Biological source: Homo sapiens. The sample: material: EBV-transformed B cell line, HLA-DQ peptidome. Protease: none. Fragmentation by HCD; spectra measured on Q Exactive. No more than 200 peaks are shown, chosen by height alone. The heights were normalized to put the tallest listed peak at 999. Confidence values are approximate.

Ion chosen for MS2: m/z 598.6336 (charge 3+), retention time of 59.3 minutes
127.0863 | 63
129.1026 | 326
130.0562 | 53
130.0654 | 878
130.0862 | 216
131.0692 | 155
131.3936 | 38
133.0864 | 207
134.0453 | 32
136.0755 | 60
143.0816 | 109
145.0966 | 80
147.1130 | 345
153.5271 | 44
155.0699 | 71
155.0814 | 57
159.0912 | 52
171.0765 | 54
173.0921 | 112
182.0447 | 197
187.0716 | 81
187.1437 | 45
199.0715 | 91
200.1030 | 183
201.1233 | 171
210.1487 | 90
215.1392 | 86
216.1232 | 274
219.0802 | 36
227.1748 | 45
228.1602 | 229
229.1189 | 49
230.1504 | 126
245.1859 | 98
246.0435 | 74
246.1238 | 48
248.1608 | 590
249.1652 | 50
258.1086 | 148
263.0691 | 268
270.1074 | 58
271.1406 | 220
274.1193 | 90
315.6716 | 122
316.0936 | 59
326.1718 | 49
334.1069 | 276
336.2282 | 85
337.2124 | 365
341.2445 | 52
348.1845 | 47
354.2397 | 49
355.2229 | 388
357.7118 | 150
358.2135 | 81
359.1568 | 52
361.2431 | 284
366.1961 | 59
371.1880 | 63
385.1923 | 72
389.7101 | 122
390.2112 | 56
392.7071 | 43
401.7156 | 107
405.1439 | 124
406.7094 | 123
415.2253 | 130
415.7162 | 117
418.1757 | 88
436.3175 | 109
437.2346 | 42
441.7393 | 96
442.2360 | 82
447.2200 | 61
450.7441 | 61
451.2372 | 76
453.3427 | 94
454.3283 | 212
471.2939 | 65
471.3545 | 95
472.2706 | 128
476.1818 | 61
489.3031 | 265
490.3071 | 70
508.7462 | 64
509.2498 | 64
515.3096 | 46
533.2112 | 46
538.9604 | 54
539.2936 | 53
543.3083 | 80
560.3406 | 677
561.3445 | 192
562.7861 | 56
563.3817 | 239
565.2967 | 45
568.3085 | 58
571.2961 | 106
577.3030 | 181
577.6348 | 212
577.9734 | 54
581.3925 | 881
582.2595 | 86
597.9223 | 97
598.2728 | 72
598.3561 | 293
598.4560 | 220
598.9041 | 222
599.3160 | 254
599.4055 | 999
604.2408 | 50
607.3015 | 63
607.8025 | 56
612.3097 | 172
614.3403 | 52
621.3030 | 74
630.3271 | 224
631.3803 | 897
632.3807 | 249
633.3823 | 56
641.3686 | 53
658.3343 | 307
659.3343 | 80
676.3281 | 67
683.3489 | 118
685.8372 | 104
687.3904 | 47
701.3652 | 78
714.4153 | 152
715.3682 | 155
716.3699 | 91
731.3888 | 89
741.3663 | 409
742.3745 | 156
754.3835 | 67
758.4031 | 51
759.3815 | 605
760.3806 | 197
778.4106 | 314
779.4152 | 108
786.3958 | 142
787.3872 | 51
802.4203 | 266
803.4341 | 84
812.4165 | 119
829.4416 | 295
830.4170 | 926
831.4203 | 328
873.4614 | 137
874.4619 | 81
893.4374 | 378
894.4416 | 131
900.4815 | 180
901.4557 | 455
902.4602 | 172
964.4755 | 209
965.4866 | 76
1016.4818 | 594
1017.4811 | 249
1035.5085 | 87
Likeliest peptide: DLRSWTAADM[Oxidation]AAQITK [99%]
Modifications: oxidation on M10 | Formula: C76H124N22O26S | Matched intensity: 60% | Bonds covered: 12 of 15 | Precursor neutral mass: 1792.879 Da
Annotated peaks: 129.1026: y1-H2O, 130.0862: y1-NH3, 143.0816: int. AA, 145.0966: int. TA-CO, 147.1130: y1, 155.0814: int. TA-H2O, 159.0912: W immonium, 173.0921: int. TA, 187.0716: int. AD, 187.1437: int. IT-CO, 200.1030: int. AQ, 201.1233: a2, 215.1392: int. IT, 219.0802: int. M[Oxidation]A, 229.1189: b2, 230.1504: y2-H2O, 246.1238: int. SW-CO, 248.1608: y2, 249.1652: y2 isotope, 258.1086: int. AAD, 263.0691: int. DM[Oxidation], 271.1406: int. AAQ, 274.1193: int. SW, 334.1069: int. ADM[Oxidation], 357.7118: y7-CH4SO++, 358.2135: y7-CH4SO++ isotope, 359.1568: int. TAAD, 361.2431: y3, 371.1880: b6-H2O++, 389.7101: y7++, 390.2112: y7++ isotope, 405.1439: int. AADM[Oxidation], 406.7094: b7-H2O++, 415.2253: y8-CH4SO++, 415.7162: b7++, 418.1757: int. M[Oxidation]AAQ, 447.2200: y8++, 451.2372: b8++, 471.2939: y4-H2O, 472.2706: y4-NH3, 489.3031: y4, 490.3071: y4 isotope, 508.7462: b9++, 509.2498: b9++ isotope, 543.3083: y5-NH3, 560.3406: y5, 561.3445: y5 isotope, 577.3030: p-CH4SO+++, 577.6348: p-CH4SO+++ isotope, 577.9734: p-CH4SO+++ 2nd isotope, 582.2595: b10++, 614.3403: y6-NH3, 631.3803: y6, 632.3807: y6 isotope, 633.3823: y6 2nd isotope, 658.3343: b5, 659.3343: b5 isotope, 714.4153: y7-CH4SO, 731.3888: a6, 741.3663: b6-H2O, 742.3745: b6-H2O isotope, 759.3815: b6, 760.3806: b6 isotope, 778.4106: y7, 779.4152: y7 isotope, 802.4203: a7, 812.4165: b7-H2O, 829.4416: y8-CH4SO, 830.4170: b7, 831.4203: b7 isotope, 873.4614: a8, 874.4619: a8 isotope, 893.4374: y8, 894.4416: y8 isotope, 900.4815: y9-CH4SO, 901.4557: b8, 902.4602: b8 isotope, 964.4755: y9, 965.4866: y9 isotope, 1016.4818: b9, 1017.4811: b9 isotope, 1035.5085: y10